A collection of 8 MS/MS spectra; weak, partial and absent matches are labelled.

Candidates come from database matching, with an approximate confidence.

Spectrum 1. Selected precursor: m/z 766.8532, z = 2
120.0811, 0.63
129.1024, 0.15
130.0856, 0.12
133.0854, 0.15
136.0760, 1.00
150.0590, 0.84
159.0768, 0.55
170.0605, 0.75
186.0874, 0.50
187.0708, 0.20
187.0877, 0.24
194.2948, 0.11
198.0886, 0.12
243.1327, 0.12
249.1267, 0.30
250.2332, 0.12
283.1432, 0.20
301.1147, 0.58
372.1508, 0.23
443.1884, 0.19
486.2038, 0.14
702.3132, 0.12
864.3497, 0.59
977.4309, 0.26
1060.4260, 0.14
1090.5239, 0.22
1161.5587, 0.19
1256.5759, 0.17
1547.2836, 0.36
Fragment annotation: none made
Peptide call: no confident match

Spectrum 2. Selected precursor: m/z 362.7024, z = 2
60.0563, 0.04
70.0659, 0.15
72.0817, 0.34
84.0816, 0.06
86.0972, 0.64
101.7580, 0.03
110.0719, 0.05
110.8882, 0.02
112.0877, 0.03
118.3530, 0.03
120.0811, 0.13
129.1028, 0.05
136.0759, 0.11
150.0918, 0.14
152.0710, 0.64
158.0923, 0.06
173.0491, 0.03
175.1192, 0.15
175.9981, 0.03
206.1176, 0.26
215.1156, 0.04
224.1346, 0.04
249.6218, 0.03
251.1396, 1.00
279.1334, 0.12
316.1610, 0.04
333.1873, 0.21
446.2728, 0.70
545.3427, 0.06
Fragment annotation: none made
Peptide call: no confident match

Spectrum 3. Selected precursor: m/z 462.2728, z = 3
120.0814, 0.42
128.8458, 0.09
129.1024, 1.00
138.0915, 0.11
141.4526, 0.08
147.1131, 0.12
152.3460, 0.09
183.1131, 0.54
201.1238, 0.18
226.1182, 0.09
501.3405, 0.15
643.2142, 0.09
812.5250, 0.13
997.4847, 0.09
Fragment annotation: y1+ at 147.11 | y4+ at 501.34 | y7+ at 812.53 | y1-H2O+ at 129.10 | a2+ at 201.12
Peptide call: EVTDKPTLIQLK (prob. 0.90)
Formula: C62H109N15O20; Order taken from the database: E1-K5, P6-L8, I9-L11

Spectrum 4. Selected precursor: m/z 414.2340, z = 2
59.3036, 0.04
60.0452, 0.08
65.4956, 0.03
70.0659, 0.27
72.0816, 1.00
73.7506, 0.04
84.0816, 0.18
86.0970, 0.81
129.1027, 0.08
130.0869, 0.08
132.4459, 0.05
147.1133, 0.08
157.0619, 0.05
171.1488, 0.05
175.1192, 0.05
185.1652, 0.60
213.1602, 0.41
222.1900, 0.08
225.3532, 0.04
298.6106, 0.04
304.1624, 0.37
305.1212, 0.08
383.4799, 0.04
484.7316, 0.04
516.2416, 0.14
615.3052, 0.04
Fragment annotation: y1+ at 175.12 | y2+ at 304.16 | y4+ at 516.24 | y5+ at 615.31 | b2+ at 213.16 | a2+ at 185.17 | imm. P at 70.07 | imm. V at 72.08 | imm. L/I at 86.10
Peptide call: VIVPDER (prob. 0.60)

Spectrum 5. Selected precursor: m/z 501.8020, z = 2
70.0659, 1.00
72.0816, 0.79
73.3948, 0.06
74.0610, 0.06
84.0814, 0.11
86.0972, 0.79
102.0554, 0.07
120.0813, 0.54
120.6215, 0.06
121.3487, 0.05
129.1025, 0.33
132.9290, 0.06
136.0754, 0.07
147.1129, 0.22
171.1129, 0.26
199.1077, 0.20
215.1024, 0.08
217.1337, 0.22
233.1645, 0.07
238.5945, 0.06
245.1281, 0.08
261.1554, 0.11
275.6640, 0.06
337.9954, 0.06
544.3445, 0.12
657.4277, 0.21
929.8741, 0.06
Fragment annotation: y1+ at 147.11 | y2+ at 261.16 | y5+ at 544.34 | y6+ at 657.43 | b2+ at 199.11 | y1-H2O+ at 129.10 | a1+ at 74.06 | a2+ at 171.11 | internal PF-CO at 217.13 | internal PF at 245.13 | imm. P at 70.07 | imm. V at 72.08 | imm. K-NH3 at 84.08 | imm. L/I at 86.10 | imm. F at 120.08
Peptide call: TPFIVALNK (prob. 0.85)
Formula: C48H79N11O12; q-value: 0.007; Order taken from the database: T1-P2, V5-L7

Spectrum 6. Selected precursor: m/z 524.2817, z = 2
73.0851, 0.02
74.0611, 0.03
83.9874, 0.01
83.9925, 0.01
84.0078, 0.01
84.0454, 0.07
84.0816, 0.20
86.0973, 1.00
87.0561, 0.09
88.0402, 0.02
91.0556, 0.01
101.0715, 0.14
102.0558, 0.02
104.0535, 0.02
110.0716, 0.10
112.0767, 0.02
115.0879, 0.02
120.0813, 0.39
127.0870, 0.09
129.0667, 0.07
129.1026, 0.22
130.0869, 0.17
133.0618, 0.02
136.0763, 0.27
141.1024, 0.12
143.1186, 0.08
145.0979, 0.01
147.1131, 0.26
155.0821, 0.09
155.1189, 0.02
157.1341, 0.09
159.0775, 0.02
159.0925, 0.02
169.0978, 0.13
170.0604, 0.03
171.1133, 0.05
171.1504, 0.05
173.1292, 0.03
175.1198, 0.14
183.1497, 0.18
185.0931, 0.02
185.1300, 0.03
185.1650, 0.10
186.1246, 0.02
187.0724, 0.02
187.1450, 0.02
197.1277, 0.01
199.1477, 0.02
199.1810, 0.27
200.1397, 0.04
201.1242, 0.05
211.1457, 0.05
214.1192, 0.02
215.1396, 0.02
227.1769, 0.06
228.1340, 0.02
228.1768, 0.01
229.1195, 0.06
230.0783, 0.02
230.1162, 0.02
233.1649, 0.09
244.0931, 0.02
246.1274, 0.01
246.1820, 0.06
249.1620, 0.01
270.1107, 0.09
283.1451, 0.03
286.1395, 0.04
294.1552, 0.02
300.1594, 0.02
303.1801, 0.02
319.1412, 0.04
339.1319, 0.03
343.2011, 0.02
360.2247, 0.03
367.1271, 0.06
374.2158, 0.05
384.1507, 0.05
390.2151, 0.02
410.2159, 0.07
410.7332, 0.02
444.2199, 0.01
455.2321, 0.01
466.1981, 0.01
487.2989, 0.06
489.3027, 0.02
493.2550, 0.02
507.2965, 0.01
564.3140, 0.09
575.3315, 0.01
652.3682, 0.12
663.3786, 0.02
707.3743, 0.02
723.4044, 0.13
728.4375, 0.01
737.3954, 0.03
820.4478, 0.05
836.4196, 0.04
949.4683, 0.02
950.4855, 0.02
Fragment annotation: none made
Peptide call: none found

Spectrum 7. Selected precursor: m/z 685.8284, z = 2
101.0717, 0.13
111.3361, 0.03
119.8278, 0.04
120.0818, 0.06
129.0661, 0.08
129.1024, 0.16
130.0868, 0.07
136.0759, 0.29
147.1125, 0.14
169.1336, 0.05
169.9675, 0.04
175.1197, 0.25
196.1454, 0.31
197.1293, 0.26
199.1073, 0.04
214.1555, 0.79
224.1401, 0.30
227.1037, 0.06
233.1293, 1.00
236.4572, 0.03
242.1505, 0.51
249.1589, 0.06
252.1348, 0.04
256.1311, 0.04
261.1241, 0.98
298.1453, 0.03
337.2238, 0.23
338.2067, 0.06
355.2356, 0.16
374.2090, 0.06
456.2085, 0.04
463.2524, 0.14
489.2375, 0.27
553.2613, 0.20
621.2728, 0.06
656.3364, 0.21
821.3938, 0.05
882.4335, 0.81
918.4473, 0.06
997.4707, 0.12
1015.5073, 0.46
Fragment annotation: none made
Peptide call: unidentified

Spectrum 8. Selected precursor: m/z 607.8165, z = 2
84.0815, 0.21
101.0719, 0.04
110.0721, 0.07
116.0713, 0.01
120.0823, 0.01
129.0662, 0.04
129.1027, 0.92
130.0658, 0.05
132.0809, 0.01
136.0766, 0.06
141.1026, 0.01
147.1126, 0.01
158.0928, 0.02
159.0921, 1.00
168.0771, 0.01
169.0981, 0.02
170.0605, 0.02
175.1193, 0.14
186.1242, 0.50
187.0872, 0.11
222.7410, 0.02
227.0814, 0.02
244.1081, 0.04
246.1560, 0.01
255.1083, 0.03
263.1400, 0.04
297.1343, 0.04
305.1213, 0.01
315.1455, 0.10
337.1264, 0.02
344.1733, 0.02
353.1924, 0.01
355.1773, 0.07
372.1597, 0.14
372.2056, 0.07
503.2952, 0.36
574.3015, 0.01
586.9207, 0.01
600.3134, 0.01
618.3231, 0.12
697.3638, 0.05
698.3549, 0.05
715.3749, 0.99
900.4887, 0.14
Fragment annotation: none made
Peptide call: unidentified

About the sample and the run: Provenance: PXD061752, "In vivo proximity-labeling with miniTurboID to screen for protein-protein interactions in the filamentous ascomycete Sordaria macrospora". The sample comes from Sordaria macrospora. The protease here was trypsin. The instrument used was Q Exactive HF. Charge deconvolution was applied to those fragments whose charge was readable.